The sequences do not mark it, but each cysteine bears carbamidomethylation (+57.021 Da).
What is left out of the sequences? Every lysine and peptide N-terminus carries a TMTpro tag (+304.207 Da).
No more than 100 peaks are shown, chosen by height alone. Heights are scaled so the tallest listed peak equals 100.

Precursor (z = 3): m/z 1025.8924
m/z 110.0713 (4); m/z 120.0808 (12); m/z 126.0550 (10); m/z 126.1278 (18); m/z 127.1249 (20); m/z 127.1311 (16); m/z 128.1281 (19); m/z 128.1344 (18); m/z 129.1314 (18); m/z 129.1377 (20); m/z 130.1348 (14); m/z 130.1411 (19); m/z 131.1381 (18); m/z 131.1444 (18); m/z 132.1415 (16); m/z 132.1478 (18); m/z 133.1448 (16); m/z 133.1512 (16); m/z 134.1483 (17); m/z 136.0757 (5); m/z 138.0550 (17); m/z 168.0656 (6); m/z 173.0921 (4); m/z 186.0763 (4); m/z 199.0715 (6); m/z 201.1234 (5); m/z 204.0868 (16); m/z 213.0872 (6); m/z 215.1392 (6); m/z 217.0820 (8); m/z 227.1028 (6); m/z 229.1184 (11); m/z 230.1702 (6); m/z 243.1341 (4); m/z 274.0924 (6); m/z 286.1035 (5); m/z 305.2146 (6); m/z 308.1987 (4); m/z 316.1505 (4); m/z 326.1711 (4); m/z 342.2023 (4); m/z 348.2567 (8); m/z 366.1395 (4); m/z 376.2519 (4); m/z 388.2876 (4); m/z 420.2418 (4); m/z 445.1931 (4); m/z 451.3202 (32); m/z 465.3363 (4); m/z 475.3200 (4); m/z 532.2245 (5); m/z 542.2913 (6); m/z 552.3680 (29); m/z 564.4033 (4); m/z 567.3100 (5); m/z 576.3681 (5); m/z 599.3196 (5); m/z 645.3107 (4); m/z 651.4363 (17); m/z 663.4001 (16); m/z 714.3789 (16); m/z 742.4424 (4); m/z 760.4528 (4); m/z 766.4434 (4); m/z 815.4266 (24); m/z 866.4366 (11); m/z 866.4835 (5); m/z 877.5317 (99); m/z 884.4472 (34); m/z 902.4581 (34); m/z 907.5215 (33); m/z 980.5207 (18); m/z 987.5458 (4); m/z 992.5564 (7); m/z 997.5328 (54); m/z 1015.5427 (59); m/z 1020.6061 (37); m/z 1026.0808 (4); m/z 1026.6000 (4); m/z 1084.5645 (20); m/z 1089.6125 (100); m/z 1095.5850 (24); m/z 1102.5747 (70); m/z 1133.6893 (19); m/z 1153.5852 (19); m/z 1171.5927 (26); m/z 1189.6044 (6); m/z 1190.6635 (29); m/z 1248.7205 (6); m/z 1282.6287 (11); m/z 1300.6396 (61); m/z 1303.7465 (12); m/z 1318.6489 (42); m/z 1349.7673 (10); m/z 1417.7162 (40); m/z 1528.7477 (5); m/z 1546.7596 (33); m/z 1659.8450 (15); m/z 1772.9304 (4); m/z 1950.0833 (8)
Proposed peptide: DFFTSLSSEVELLLTPDPEVTK (confidence 99%)
Mods: only the fixed ones
Elemental formula: C128[13C]14H225N25[15N]4O45
Calculated monoisotopic mass: 3074.6560 Da
Precursor error: -0.2 ppm
Intensity explained: 77%
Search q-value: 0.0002
Observed mass: 3074.655 Da
What each peak is:
| m/z | ion |
|---|---|
| 120.0808 | imm. F |
| 126.1278 | reporter |
| 127.1249 | reporter |
| 127.1311 | reporter |
| 128.1281 | reporter |
| 128.1344 | reporter |
| 129.1314 | reporter |
| 129.1377 | reporter |
| 130.1348 | reporter |
| 130.1411 | reporter |
| 131.1381 | reporter |
| 131.1444 | reporter |
| 132.1415 | reporter |
| 132.1478 | reporter |
| 133.1448 | reporter |
| 133.1512 | reporter |
| 134.1483 | reporter |
| 199.0715 | internal-SE-H2O |
| 201.1234 | internal-SL |
| 213.0872 | internal-PD |
| 215.1392 | internal-LT |
| 217.0820 | internal-SE |
| 227.1028 | internal-PE |
| 229.1184 | internal-EV |
| 243.1341 | internal-EL |
| 305.2146 | whole tag |
| 316.1505 | internal-SEV |
| 326.1711 | internal-PEV |
| 342.2023 | internal-VEL |
| 420.2418 | b_1+ |
| 445.1931 | internal-SEVE |
| 451.3202 | y_1+ |
| 552.3680 | y_2+ |
| 567.3100 | b_2+ |
| 651.4363 | y_3+ |
| 714.3789 | b_3+ |
| 815.4266 | b_4+ |
| 877.5317 | y_5+ |
| 884.4472 | b_5-H2O+ |
| 902.4581 | b_5+ |
| 987.5458 | y_15++ |
| 992.5564 | y_6+ |
| 997.5328 | b_6-H2O+ |
| 1015.5427 | b_6+ |
| 1084.5645 | b_7-H2O+ |
| 1089.6125 | y_7+ |
| 1102.5747 | b_7+ |
| 1171.5927 | b_8-H2O+ |
| 1189.6044 | b_8+ |
| 1190.6635 | y_8+ |
| 1300.6396 | b_9-H2O+ |
| 1303.7465 | y_9+ |
| 1318.6489 | b_9+ |
| 1417.7162 | b_10+ |
| 1528.7477 | b_11-H2O+ |
| 1546.7596 | b_11+ |
| 1659.8450 | b_12+ |
| 1772.9304 | b_13+ |

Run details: Origin (species): Rattus norvegicus. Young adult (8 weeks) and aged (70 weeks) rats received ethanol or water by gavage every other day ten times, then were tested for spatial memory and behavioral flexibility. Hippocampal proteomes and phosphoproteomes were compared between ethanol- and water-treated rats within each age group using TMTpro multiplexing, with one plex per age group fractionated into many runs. Sample conditions: material: hippocampus; time: young adult (8 weeks old at start); tmt mix: ethanol gavage and water gavage rats; fraction: 5. Proteolysis: trypsin. The measurements were made on Q Exactive HF.